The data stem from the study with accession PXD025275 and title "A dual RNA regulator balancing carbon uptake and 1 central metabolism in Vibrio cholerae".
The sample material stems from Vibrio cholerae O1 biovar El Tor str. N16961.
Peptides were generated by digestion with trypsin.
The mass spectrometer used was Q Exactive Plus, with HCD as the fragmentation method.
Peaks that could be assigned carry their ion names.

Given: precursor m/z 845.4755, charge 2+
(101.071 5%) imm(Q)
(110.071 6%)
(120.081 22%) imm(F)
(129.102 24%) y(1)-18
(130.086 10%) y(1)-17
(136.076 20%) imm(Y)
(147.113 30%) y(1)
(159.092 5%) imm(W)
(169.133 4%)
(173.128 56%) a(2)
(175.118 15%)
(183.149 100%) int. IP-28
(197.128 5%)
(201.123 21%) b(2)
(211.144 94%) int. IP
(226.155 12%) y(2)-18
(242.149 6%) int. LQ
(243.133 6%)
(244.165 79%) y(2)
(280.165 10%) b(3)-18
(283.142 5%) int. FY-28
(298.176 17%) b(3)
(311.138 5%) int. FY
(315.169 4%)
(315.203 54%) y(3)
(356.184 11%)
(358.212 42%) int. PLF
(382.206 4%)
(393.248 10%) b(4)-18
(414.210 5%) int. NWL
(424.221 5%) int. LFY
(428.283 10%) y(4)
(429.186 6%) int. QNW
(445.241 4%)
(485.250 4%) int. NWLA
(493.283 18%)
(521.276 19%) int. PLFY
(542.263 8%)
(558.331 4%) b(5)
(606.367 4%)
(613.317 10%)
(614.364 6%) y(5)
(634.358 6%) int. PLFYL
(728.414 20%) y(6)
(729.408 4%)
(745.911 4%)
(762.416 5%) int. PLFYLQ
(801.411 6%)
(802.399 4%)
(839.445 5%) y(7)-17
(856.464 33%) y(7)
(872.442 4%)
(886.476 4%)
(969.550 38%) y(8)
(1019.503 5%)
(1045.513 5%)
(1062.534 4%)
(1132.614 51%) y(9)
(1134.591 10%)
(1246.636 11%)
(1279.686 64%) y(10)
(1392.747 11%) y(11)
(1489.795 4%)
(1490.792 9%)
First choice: SIPLFYLQNWLAPK 99%
Chemical formula: C84H124N18O19 | Error: +4.4 ppm | Explained intensity: 84% | Cleavages seen: 12 of 13 | From protein: Chemotaxis protein CheA (VC_2063, Q9KQD7) | Position in protein: 691-704 | Organism: Vibrio cholerae | Measured neutral mass: 1688.936 Da | Residues whose order the peaks leave open: S1-I2